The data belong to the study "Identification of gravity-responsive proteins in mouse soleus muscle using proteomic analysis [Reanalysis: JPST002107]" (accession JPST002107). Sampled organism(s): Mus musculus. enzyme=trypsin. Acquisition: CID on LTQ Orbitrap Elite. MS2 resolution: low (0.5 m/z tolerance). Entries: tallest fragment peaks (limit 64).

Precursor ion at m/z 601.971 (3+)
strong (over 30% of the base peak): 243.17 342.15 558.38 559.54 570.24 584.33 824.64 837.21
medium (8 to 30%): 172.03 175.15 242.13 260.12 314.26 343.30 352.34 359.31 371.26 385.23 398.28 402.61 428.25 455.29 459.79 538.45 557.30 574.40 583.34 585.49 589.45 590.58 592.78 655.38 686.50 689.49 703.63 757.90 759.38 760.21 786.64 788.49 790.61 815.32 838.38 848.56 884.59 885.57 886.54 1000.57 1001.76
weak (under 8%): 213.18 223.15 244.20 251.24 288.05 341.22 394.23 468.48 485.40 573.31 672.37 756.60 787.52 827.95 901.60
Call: RLQSIGTENTEENRR at M+1 [85%]; or KGRGSAEAEDLFSPPSR [10%]
The evidence is split between these peptides.
PTMs: none; Calculated mass: 1801.9031 Da; Explained intensity: 23%; Bond coverage: 9 of 14; Precursor neutral mass: 1802.891 Da (M+1 peak); Order not shown by the fragments: R1-Q3, I5-G6, N9-T10, N13-R14
Identified fragments (best match):
* 175.15 = y1
* 223.15 = y3(2+)
* 574.40 = y4
* 288.05 = y4(2+)
* 352.34 = y5(2+)
* 459.79 = y7(2+)
* 398.28 = b3
* 485.40 = b4
* 243.17 = b4(2+)
* 655.38 = b6
* 756.60 = b7
* 885.57 = b8
* 314.26 = y2-NH3
* 428.25 = y3-NH3
* 557.30 = y4-NH3
* 703.63 = y12(2+) or y5
* 886.54 = b8 isotope